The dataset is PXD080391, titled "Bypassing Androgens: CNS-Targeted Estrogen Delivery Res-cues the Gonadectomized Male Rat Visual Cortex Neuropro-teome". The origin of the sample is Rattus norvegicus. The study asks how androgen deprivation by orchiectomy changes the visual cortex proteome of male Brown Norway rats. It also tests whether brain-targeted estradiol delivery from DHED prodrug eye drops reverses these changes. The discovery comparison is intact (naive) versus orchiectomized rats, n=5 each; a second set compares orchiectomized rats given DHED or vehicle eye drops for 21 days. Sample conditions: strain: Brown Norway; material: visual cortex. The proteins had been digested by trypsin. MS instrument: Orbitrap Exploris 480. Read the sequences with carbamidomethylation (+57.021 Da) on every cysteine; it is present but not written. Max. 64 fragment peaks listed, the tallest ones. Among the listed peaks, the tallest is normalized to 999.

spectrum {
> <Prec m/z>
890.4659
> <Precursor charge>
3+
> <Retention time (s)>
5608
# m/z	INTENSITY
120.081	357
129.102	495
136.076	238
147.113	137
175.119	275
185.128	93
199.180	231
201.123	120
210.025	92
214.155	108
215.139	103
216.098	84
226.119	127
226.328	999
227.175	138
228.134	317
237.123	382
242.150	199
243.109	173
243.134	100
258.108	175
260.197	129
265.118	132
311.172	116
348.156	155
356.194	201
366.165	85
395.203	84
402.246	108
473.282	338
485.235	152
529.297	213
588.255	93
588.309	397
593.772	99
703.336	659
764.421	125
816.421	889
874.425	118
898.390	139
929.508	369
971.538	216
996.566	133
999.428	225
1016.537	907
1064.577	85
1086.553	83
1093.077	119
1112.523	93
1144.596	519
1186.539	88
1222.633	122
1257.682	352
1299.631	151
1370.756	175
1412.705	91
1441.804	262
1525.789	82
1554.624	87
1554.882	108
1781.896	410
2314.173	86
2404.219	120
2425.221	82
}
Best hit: INQEGSDNEKIALLQSLLDDANLR
Probability correct: 0.99
Modifications: none; Elemental formula: C112H189N33O42; Calculated monoisotopic mass: 2668.3668 Da; Mass error: +3.4 ppm; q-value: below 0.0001; Measured neutral mass: 2668.376 Da
Peak annotations: 175.119 = y1; 402.246 = y3; 473.282 = y4; 588.309 = y5; 703.336 = y6; 816.421 = y7; 929.508 = y8; 1016.537 = y9; 1144.596 = y10; 1257.682 = y11; 1370.756 = y12; 1441.804 = y13; 1554.882 = y14; 1064.577 = y19 2+; 1093.077 = y20 2+; 2314.173 = y21; 228.134 = b2; 356.194 = b3; 485.235 = b4; 1299.631 = b12; 1412.705 = b13; 1525.789 = b14; 2425.221 = y22-NH3; 185.128 = int. IA; 199.180 = int. LL-CO; 214.155 = int. LQ-CO; 216.098 = int. QS; 227.175 = int. LL; 242.150 = int. LQ; 243.109 = int. NQ; 258.108 = int. QE
Likely co-fragmented peptide: LSEEEILENQDLFLTSEATDYGR/3 at m/z 891.42, with 201.123 = b2; 395.203 = y3; 588.255 = b5; 898.390 = y8; 1112.523 = y10